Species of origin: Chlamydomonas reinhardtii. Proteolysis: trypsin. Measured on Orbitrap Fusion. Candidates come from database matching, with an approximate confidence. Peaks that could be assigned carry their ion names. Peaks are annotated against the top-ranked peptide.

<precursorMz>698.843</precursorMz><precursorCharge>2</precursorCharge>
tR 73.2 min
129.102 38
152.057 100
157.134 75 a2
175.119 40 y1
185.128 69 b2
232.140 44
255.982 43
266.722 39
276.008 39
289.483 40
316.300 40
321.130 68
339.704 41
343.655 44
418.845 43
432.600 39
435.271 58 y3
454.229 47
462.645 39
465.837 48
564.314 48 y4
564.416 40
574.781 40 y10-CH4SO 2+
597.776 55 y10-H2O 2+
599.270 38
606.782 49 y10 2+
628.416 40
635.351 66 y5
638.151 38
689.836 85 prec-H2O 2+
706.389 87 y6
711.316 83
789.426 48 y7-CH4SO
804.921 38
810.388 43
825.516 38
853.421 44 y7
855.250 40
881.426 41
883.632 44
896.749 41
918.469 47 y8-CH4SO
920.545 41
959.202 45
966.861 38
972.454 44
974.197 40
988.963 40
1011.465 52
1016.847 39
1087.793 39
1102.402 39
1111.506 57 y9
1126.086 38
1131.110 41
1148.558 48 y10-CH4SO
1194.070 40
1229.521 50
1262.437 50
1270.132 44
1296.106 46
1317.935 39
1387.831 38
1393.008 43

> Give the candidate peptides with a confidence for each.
{"LATEEM[Oxidation]AAEFIR": 0.99}

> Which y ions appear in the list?
y1, y3, y4, y5, y6, y7, y9 and y10.

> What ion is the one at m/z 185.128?
At m/z 185.128 the ion is b2, which denotes the first 2 residues (LA), charge 1+.

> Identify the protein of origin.
peptidylprolyl isomerase (CHLRE_01g001750v5, A8JD56), residues 437 to 448.